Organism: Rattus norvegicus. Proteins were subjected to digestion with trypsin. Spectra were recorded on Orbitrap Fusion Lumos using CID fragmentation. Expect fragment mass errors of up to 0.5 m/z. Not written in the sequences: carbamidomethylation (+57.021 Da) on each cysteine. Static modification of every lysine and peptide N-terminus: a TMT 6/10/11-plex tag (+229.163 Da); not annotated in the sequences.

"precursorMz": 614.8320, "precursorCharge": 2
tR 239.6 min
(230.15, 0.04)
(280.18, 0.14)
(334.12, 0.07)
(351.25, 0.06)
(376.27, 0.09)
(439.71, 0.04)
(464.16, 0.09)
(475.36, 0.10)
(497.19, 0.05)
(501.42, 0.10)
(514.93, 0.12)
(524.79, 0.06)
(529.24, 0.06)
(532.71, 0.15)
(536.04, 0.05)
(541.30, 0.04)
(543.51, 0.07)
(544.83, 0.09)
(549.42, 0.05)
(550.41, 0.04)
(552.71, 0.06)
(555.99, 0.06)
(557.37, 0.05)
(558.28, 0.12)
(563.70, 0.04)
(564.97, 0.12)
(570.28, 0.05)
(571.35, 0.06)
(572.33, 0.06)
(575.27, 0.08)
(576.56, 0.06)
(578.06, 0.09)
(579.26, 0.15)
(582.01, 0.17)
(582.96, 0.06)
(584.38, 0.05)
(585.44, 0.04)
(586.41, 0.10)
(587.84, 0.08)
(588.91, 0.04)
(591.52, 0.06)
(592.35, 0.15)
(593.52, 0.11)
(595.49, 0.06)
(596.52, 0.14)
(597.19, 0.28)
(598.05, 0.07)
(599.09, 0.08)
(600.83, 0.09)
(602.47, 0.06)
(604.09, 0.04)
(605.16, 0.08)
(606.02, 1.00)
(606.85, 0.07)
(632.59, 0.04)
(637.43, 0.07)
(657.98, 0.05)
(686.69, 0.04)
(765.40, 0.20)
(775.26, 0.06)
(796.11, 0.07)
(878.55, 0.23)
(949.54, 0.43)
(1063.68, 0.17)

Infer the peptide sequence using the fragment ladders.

A precursor at m/z 614.8320 with charge 2+ means a neutral mass of 1227.649 Da.

Stepping through the y ions from the C-terminus, beginning from water plus a proton (19.018):
y2 280.18: +261.16 = possibly C(+57.02) + T, or F + N, or M(+15.99) + N
y3 351.25: +71.07 = A
y4 464.16: +112.91 = L/I
y5 592.35: +128.19 = Q
What remains between the final y ion and the whole peptide (MH+)? 636.31 = an unassigned stretch

b ions: N-terminus first, starting mass one proton (1.007):
b? 637.43: +636.42 = an unassigned stretch
b? 765.40: +127.97 = Q
b? 878.55: +113.15 = L/I
b? 949.54: +70.99 = A
b? 1063.68: +114.14 = N
Step from the final b ion to the whole peptide (MH+ - H2O): 146.97 = a mass that would fit F, or M(+15.99)

Putting the steps together: [gap 636.42]QLAN[gap 146.97]. This is not a full sequence. L is written for L/I.

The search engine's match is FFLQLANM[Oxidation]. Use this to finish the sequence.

[TMT6plex]-FFL weighs 636.384, for the gap of 636.42.
M[Oxidation] weighs 147.035, for the gap of 146.97.
Peptide mass: 1227.652 Da (calculated).

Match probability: 99%
Ion assignments:
mz,ion
280.18,y2
334.12,y3-17
351.25,y3
464.16,y4
575.27,y5-17
592.35,y5
606.02,precursor-18(2+)
637.43,b3
765.40,b4
878.55,b5
949.54,b6
1063.68,b7